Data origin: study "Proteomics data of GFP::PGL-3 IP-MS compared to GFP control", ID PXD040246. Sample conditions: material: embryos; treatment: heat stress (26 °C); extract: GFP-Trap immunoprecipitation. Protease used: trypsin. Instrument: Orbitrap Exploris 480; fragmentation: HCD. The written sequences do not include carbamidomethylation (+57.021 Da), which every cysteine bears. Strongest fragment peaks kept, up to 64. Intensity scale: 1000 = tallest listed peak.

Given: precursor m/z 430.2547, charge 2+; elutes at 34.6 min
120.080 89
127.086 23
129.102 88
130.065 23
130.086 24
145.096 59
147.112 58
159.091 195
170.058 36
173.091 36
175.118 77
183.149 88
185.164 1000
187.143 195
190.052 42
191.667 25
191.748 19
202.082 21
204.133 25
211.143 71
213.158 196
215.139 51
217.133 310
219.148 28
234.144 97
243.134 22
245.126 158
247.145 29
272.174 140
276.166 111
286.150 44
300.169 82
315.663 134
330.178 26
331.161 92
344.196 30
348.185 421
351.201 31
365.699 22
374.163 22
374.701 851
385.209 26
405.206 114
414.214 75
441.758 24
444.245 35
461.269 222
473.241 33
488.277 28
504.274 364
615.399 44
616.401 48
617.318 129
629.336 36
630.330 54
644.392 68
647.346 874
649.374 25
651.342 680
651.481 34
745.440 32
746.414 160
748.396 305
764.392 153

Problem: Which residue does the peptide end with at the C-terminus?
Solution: That is lysine (K).

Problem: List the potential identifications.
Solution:
* LVWINSK | confident

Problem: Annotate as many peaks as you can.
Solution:
  147.11 y1
  234.14 y2
  348.19 y3
  461.27 y4
  647.35 y5
  746.41 y6
  213.16 b2
  129.10 y1-H2O
  130.09 y1-NH3
  330.18 y3-H2O
  331.16 y3-NH3
  444.25 y4-NH3
  629.34 y5-H2O
  315.66 y5-NH3++
  185.16 a2
  202.08 internal-NS
  272.17 internal-WI-CO
  300.17 internal-WI
  414.21 internal-WIN
  159.09 imm W

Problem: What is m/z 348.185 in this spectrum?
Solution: Ion y3 is the peak at m/z 348.185: the last 3 residues (NSK), charge 1+.

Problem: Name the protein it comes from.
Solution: WD_REPEATS_REGION domain-containing protein (rbc-2, Q9BL05), residues 1351 to 1357.

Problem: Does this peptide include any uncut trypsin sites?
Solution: No missed cleavages.

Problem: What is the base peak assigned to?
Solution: What appears at m/z 185.164 is a2, namely the first 2 residues (LV), charge 1+, minus CO.